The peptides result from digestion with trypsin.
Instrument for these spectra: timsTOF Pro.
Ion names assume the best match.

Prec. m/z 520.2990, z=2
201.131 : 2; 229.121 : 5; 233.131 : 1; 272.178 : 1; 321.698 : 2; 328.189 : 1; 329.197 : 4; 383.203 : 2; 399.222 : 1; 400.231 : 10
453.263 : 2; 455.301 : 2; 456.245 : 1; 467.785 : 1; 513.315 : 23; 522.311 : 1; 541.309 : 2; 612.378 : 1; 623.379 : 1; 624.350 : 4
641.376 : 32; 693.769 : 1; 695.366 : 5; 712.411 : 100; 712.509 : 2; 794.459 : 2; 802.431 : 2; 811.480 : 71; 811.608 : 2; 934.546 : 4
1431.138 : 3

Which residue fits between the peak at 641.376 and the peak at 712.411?
The gap comes to 71.035. The residue that fits is alanine (A), residue mass 71.037.

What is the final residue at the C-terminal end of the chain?
R, arginine.

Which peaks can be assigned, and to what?
329.197 [y3]; 400.231 [y4]; 513.315 [y5]; 641.376 [y6]; 712.411 [y7]; 811.480 [y8]; 229.121 [b2]; 328.189 [b3]; 399.222 [b4]; 383.203 [y4-NH3]; 624.350 [y6-NH3]; 794.459 [y8-NH3]

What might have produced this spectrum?
DIVAQLAGPR
Posterior probability: 99%

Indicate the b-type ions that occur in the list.
b2, b3 and b4.

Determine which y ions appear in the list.
y3, y4, y5, y6, y7 and y8.

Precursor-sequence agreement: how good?
Computed m/z 520.2984, giving +1.2 ppm error.